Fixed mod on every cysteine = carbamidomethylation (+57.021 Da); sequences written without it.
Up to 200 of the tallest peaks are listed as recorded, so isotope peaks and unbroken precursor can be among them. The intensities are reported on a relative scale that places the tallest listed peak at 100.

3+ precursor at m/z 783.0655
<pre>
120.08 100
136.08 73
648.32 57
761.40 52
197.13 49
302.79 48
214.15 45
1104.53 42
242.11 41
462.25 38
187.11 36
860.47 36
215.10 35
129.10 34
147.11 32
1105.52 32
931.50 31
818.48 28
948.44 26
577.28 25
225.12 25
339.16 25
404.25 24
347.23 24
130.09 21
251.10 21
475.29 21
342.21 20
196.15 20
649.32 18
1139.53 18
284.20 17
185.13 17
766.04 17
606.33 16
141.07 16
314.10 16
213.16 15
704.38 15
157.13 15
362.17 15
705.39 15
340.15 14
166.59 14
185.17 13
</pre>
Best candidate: GTTLGADNGVGMASALAVLADDTVK
ID confidence: very likely, 90%
Modifications: none; Chemical formula: C98H167N27O37S; Calculated mass: 2346.1737 Da; Mass error: +0.4 ppm; Organism: Proteus mirabilis; Neutral mass: 2346.175 Da
Ion assignments: y1-H2O at 129.10, y1-NH3 at 130.09, b2-H2O at 141.07, y1 at 147.11, b3-H2O at 242.11, int LAV at 284.20, y3 at 347.23, y4 at 462.25, y5 at 577.28, y6 at 648.32, y6 iso1 at 649.32, y7 at 761.40, y8 at 860.47, y9 at 931.50
Probable second peptide in the scan: QLDYDILVMALGSK (2+, m/z 783.42): y4 at 404.25, y5 at 475.29, y6 at 606.33, y8 at 818.48

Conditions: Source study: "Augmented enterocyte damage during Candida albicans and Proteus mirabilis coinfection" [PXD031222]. The study covers Candida albicans and Proteus mirabilis HI4320. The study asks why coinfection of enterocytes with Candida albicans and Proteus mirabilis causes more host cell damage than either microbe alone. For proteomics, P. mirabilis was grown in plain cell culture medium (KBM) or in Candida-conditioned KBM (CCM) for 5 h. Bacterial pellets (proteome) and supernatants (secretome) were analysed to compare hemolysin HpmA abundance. Experimental condition: strain: HI4320; medium: KBM cell culture medium; treatment: none (unconditioned medium); time: 5 h. Digestion of the proteins employed trypsin. MS/MS acquired on Q Exactive HF.